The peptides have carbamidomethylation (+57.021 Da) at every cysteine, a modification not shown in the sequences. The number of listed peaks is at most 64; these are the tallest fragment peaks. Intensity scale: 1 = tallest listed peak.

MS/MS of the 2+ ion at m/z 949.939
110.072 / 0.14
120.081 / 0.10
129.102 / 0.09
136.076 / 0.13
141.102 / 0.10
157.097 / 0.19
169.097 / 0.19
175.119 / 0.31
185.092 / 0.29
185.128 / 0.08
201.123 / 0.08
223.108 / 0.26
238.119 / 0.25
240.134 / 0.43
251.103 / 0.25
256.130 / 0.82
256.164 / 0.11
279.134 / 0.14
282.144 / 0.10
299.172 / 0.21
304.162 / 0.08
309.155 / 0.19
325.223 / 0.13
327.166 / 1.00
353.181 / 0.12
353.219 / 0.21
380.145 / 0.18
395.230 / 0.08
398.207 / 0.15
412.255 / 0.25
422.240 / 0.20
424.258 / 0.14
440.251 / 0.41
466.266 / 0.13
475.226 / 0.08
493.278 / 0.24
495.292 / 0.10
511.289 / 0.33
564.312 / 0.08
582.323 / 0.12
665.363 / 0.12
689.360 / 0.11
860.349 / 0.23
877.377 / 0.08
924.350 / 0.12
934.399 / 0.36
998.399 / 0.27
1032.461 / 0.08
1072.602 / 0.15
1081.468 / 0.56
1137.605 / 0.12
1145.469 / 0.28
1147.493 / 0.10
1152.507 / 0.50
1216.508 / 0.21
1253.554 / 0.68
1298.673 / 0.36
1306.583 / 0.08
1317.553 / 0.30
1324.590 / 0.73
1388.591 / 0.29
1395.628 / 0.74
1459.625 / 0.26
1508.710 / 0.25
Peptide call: SPAALAATAFGW[+31.9898]TGNM[+15.9949]ER
Reliability: fairly high
Modified residues: dioxidation on W12 and oxidation on M16
Molecular formula: C81H123N23O28S
Share of listed intensity explained: 79%
Bonds covered: 11 of 17
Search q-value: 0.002
Measured neutral mass: 1897.863 Da
Annotated peaks: 327.166 (b4), 256.130 (b3), 1395.628 (y13-CH4SO), 1324.590 (y12-CH4SO), 1253.554 (y11-CH4SO), 1081.468 (y9-CH4SO), 1152.507 (y10-CH4SO), 240.134 (internal PAA), 440.251 (b5), 934.399 (y8-CH4SO), 511.289 (b6), 175.119 (y1), 1317.553 (y11), 185.092 (b2), 1388.591 (y12), 1145.469 (y9), 998.399 (y8), 1459.625 (y13), 412.255 (a5), 1508.710 (y14-CH4SO), 238.119 (b3-H2O), 493.278 (b6-H2O), 353.219 (internal PAAL), 1216.508 (y10), 299.172 (a4), 422.240 (b5-H2O), 169.097 (internal PA), 157.097 (a2), 309.155 (b4-H2O), 424.258 (internal PAALA), 665.363 (b8-H2O), 924.350 (y7-NH3), 582.323 (b7), 256.164 (internal AAL), 495.292 (internal PAALAA), 120.081 (Imm-F), 141.102 (internal PA-CO), 185.128 (internal AL), 304.162 (y2), 564.312 (b7-H2O), 877.377 (y7-CH4SO)

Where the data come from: The study covers Spodoptera frugiperda and Trichoplusia ni. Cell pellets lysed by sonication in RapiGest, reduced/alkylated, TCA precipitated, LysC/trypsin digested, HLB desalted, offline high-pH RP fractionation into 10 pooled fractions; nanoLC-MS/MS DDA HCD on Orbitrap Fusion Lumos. Digestion was done with trypsin. The software merged each recognised isotope cluster into one peak at charge 1.